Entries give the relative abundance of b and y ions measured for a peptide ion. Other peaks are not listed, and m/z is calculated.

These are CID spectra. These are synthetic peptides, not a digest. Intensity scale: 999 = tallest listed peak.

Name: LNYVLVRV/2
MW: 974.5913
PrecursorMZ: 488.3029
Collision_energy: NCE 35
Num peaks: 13
228.134 300 b2
274.187 240 y2
373.256 350 y3
374.739 150 y6^2
391.198 370 b3
429.763 999 b7^2
431.761 130 y7^2
585.408 440 y5
603.350 80 b5
702.419 110 b6
748.472 539 y6
858.520 160 b7
862.515 40 y7

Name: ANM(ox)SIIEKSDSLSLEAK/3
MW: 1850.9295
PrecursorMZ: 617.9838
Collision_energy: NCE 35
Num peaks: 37
186.087 40 b2
218.150 80 y2
330.700 20 y6^2
333.123 70 b3
347.193 50 y3
374.216 30 y7^2
420.155 30 b4
431.729 20 y8^2
452.234 40 b8^2
460.277 140 y4
475.245 30 y9^2
495.750 50 b9^2
533.239 120 b5
539.293 260 y10^2
547.309 470 y5
553.263 340 b10^2
596.779 240 b11^2
603.814 290 y11^2
646.323 50 b6
653.321 40 b12^2
660.393 999 y6
696.837 40 b13^2
716.898 330 y13^2
747.425 330 y7
753.379 50 b14^2
760.414 969 y14^2
775.365 90 b7
817.901 150 b15^2
833.932 979 y15^2
853.419 50 b16^2
862.452 140 y8
890.953 40 y16^2
903.460 10 b8
949.484 110 y9
990.492 10 b9
1105.519 20 b10
1192.551 10 b11

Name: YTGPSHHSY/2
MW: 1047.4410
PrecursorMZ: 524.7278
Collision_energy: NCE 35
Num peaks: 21
182.081 70 y1
265.118 280 b2
269.113 190 y2
315.635 40 y5^2
322.140 20 b3
364.162 100 y6^2
390.675 50 b7^2
392.672 999 y7^2
406.172 70 y3
419.193 40 b4
434.191 559 b8^2
443.196 559 y8^2
506.225 110 b5
543.231 60 y4
630.263 70 y5
643.283 110 b6
727.316 150 y6
780.342 220 b7
784.337 839 y7
867.374 30 b8
885.385 120 y8

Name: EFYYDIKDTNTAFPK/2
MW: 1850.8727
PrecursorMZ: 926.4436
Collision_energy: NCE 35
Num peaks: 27
277.118 40 b2
391.234 220 y3
440.182 100 b3
462.271 40 y4
511.269 20 y9^2
563.319 60 y5
567.811 120 y10^2
625.325 60 y11^2
677.362 140 y6
706.856 280 y12^2
718.272 180 b5
778.409 619 y7
788.388 280 y13^2
831.356 200 b6
861.922 360 y14^2
893.436 899 y8
959.451 20 b7
1021.531 999 y9
1074.478 200 b8
1134.615 559 y10
1175.526 60 b9
1249.642 480 y11
1289.568 40 b10
1412.706 200 y12
1461.653 100 b12
1575.769 60 y13
1608.722 360 b13

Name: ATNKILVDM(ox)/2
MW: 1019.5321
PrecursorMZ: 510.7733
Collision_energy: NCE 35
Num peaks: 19
166.053 110 y1
173.092 70 b2
281.080 729 y2
287.135 20 b3
367.709 20 y6^2
370.737 10 b7^2
380.149 609 y3
415.230 160 b4
424.731 50 y7^2
428.250 110 b8^2
475.255 140 y8^2
493.233 669 y4
528.314 210 b5
606.317 250 y5
641.398 769 b6
734.412 60 y6
740.466 999 b7
848.455 260 y7
855.493 160 b8

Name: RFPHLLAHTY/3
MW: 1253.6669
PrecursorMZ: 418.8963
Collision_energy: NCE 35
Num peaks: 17
182.081 110 y1
269.648 829 b4^2
283.129 260 y2
304.177 40 b2
326.190 470 b5^2
359.200 999 y6^2
382.732 140 b6^2
401.230 140 b3
486.780 400 b8^2
491.225 110 y4
537.304 160 b9^2
538.288 649 b4
604.309 240 y5
651.373 20 b5
717.393 150 y6
764.457 40 b6
835.494 100 b7

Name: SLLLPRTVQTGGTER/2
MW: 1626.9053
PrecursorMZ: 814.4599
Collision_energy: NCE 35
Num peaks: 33
304.162 31 y2
314.207 749 b3
424.217 31 y8^2
427.292 125 b4
440.784 62 b8^2
462.231 94 y4
474.741 62 y9^2
504.814 62 b9^2
519.252 250 y5
552.791 62 y10^2
555.338 94 b10^2
583.848 156 b11^2
601.318 843 y11^2
620.300 375 y6
657.860 281 y12^2
662.883 31 b13^2
680.445 343 b6
714.402 375 y13^2
727.404 62 b14^2
748.358 468 y7
770.944 437 y14^2
781.493 219 b7
847.427 406 y8
880.561 281 b8
948.474 905 y9
1008.620 531 b9
1109.668 312 b10
1166.689 406 b11
1201.628 156 y11
1223.711 156 b12
1324.758 187 b13
1427.797 62 y13
1453.801 999 b14

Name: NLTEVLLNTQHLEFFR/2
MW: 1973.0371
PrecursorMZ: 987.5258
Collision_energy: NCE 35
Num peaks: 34
322.187 50 y2
458.225 70 b4
469.256 240 y3
539.277 50 y8^2
557.293 140 b5
596.299 20 y9^2
598.298 280 y4
652.841 110 y10^2
670.377 170 b6
709.383 70 y11^2
711.382 250 y5
753.402 10 b13^2
758.917 90 y12^2
783.461 120 b7
823.438 70 y13^2
848.441 430 y6
873.962 250 y14^2
897.504 40 b8
930.504 60 y15^2
976.500 220 y7
998.552 40 b9
1077.548 430 y8
1126.610 20 b10
1191.591 999 y9
1263.669 140 b11
1304.675 729 y10
1376.753 250 b12
1417.759 589 y11
1505.796 230 b13
1516.827 130 y12
1645.870 50 y13
1652.864 80 b14
1746.917 30 y14
1799.933 100 b15

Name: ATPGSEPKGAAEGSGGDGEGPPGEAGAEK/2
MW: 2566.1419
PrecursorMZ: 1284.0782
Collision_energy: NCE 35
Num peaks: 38
404.214 20 y4
475.251 50 y5
604.294 20 y6
661.315 30 y7
758.368 50 y8
825.410 20 b9
855.421 150 y9
856.872 70 b20^2
896.447 40 b10
912.442 290 y10
967.484 20 b11
1012.961 470 y23^2
1041.485 10 y11
1077.483 10 y24^2
1082.475 20 b25^2
1096.527 100 b12
1098.506 709 y12
1120.999 40 y25^2
1146.504 10 b27^2
1149.510 10 y26^2
1153.548 10 b13
1198.036 999 y27^2
1211.026 60 b28^2
1213.533 40 y13
1240.580 40 b14
1248.560 10 y28^2
1297.602 100 b15
1327.576 40 y15
1354.623 20 b16
1414.608 10 y16
1469.650 350 b17
1471.630 220 y17
1600.672 30 y18
1655.714 110 b19
1671.709 60 y19
1712.736 60 b20
1742.746 10 y20
1799.768 100 y21

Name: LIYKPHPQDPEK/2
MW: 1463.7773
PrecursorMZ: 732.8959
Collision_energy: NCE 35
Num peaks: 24
227.175 40 b2
276.155 30 y2
373.208 450 y3
390.239 60 b3
425.706 10 y7^2
474.233 30 y8^2
488.235 50 y4
518.334 40 b4
538.280 90 y9^2
546.795 40 b9^2
615.386 20 b5
616.294 10 y5
619.812 280 y10^2
659.843 140 b11^2
676.354 50 y11^2
713.346 390 y6
752.445 250 b6
850.405 50 y7
947.458 999 y8
977.557 70 b8
1075.553 90 y9
1092.584 989 b9
1238.616 110 y10
1318.679 60 b11

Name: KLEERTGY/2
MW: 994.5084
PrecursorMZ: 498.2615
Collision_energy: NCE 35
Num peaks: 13
182.081 80 y1
239.103 20 y2
242.186 70 b2
340.150 30 y3
371.229 90 b3
379.214 30 b6^2
407.725 230 b7^2
434.214 30 y7^2
625.294 360 y5
656.373 30 b5
754.337 999 y6
814.442 40 b7
867.421 939 y7

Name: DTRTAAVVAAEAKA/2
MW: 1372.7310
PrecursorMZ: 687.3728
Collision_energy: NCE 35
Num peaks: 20
218.150 20 y2
289.187 40 y3
407.725 20 b8^2
443.243 60 b9^2
478.762 40 b10^2
489.267 20 y5
543.283 20 b11^2
560.304 30 y6
579.336 10 y12^2
616.305 20 b6
629.859 999 y13^2
659.372 30 y7
715.373 70 b7
814.442 100 b8
885.479 80 b9
956.516 70 b10
1001.563 10 y11
1085.559 170 b11
1156.596 230 b12
1157.664 120 y12